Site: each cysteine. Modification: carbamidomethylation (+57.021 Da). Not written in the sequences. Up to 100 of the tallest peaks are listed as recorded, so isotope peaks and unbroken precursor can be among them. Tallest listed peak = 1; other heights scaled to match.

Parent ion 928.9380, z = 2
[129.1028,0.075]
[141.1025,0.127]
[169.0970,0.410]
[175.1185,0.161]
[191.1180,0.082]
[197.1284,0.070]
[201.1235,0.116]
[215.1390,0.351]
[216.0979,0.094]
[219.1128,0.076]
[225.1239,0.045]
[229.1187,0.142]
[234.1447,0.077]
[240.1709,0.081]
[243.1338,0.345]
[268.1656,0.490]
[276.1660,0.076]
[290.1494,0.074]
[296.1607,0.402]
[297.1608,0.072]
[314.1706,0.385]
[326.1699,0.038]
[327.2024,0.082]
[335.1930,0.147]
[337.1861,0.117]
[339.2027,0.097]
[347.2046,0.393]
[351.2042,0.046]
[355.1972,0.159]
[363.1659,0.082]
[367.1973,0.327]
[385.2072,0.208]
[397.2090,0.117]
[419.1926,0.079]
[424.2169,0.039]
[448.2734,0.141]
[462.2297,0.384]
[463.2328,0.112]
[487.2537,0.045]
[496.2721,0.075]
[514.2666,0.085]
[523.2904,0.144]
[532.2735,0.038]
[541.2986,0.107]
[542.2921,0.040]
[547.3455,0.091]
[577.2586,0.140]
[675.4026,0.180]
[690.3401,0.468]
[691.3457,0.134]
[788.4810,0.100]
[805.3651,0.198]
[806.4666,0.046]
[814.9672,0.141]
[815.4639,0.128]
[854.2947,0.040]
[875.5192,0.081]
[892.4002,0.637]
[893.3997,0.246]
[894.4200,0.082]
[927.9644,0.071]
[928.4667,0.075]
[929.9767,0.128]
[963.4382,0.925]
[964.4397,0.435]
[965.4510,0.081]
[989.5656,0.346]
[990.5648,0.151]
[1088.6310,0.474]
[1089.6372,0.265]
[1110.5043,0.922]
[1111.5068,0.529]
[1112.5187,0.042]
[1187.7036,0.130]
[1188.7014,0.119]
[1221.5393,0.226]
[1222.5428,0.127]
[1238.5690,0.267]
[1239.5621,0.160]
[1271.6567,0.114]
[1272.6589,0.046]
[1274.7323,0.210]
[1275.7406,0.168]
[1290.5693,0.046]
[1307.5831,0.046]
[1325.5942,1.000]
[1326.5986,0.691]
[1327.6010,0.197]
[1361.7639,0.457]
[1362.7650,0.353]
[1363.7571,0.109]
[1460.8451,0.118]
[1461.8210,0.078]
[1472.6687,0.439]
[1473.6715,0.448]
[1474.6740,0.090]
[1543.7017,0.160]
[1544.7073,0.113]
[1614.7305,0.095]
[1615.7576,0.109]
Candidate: ELAAFSQFASDLDDATR
Est. probability: 99%
Close rivals: n/a
Elemental formula: C80H121N21O30
Precursor mass error: +1.4 ppm
Backbone bonds with an ion: 15 of 16
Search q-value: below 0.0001
Peak identities:
| m/z | ion |
|---|---|
| 175.1185 | y1 |
| 276.1660 | y2 |
| 347.2046 | y3 |
| 462.2297 | y4 |
| 577.2586 | y5 |
| 690.3401 | y6 |
| 805.3651 | y7 |
| 892.4002 | y8 |
| 963.4382 | y9 |
| 1110.5043 | y10 |
| 1238.5690 | y11 |
| 1325.5942 | y12 |
| 1472.6687 | y13 |
| 1543.7017 | y14 |
| 1614.7305 | y15 |
| 243.1338 | b2 |
| 314.1706 | b3 |
| 385.2072 | b4 |
| 532.2735 | b5 |
| 1221.5393 | y11-NH3 |
| 1307.5831 | y12-H2O |
| 225.1239 | b2-H2O |
| 296.1607 | b3-H2O |
| 367.1973 | b4-H2O |
| 514.2666 | b5-H2O |
| 215.1390 | a2 |
| 191.1180 | int. AF-CO |
| 201.1235 | int. DL-CO |
| 216.0979 | int. SQ |
| 219.1128 | int. AF |
| 229.1187 | int. DL |
| 290.1494 | int. AAF |
| 363.1659 | int. FSQ |
| 297.1608 | b3-H2O isotope |
| 463.2328 | y4 isotope |
| 691.3457 | y6 isotope |
| 893.3997 | y8 isotope |
| 964.4397 | y9 isotope |
| 965.4510 | y9 2nd isotope |
| 1111.5068 | y10 isotope |
| 1112.5187 | y10 2nd isotope |
| 1222.5428 | y11-NH3 isotope |
| 1239.5621 | y11 isotope |
| 1326.5986 | y12 isotope |
| 1327.6010 | y12 2nd isotope |
| 1473.6715 | y13 isotope |
| 1474.6740 | y13 2nd isotope |
| 1544.7073 | y14 isotope |

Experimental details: The digest was prepared with trypsin. Which instrument and fragmentation? Q Exactive HF and HCD.